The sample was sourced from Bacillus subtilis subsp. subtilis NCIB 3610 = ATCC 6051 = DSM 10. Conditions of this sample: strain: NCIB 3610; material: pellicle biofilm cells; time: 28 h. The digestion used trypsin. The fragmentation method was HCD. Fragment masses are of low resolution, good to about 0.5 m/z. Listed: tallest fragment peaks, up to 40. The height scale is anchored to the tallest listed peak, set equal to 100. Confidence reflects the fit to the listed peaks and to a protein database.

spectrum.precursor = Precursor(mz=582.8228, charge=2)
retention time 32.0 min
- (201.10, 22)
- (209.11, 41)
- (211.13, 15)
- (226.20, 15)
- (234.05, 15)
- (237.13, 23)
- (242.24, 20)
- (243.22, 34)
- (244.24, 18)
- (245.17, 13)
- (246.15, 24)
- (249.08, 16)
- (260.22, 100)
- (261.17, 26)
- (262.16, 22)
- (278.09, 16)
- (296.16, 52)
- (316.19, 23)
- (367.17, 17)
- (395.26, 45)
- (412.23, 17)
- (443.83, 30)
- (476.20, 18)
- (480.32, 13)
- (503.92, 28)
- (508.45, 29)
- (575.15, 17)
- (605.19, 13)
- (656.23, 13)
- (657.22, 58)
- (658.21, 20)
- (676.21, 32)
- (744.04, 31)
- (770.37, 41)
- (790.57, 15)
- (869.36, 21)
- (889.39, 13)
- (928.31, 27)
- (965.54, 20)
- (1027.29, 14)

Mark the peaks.
246.15 y2 | 278.09 b3-H2O | 296.16 b3 | 367.17 a4 | 395.26 b4 | 503.92 y9++ | 508.45 b5 | 605.19 b6 | 657.22 y6 | 658.21 y6 isotope | 770.37 y7 | 790.57 b8 | 869.36 y8

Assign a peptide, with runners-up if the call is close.
GTHVLPNAEVK
Confidence: 99%

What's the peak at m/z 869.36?
m/z 869.36, ion y8, the last 8 residues (VLPNAEVK), charge 1+.

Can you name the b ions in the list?
b3, b4, b5, b6 and b8.